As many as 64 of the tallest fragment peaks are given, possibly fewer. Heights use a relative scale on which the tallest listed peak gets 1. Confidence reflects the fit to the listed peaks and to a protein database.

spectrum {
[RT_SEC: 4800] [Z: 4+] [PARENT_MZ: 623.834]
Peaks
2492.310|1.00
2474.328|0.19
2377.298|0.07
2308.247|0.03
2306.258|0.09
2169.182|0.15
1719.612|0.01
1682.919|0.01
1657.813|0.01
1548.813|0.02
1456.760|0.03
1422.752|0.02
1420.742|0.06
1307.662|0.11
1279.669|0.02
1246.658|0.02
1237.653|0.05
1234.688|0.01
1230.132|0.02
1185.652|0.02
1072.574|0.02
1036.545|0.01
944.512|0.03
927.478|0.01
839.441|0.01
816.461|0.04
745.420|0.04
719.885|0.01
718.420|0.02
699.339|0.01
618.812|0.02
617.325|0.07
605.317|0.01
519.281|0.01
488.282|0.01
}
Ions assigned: none
Peptide candidates: no confident match

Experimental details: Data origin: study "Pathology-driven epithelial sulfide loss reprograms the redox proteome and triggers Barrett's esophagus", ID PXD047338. organism=Homo sapiens. Experimental condition: material: esophageal biopsy. Proteolysis: trypsin. Instrument = timsTOF Pro 2.